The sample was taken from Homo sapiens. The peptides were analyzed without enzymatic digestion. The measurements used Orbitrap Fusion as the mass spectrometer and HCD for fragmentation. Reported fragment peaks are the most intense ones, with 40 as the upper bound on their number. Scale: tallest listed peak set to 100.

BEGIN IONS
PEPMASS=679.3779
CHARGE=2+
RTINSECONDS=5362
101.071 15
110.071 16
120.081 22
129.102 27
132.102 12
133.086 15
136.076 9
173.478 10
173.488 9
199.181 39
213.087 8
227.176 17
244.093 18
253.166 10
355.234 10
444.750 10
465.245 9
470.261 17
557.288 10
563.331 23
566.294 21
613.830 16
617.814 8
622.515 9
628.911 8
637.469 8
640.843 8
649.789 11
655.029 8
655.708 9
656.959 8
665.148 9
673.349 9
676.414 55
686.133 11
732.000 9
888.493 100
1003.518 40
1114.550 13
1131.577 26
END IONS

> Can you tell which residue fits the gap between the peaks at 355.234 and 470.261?
A difference of 115.027 is observed; it matches aspartate (D), residue mass 115.027.

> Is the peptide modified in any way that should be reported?
None.

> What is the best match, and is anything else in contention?
LLQDPDLRQFL, very high, 99%

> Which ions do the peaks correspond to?
101.07 imm Q
120.08 imm F
132.10 y1
199.18 a2
213.09 internal-DP
227.18 b2
244.09 internal-QD
355.23 b3
444.75 y7^2
470.26 b4
557.29 y9-18^2
563.33 y4
566.29 y9^2
613.83 b10^2
676.41 y5
888.49 y7
1003.52 y8
1114.55 y9-17
1131.58 y9

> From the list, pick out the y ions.
y1, y4, y5, y7, y8 and y9.

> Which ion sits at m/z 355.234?
For m/z 355.234, the assignment is b3: the first 3 residues (LLQ), charge 1+.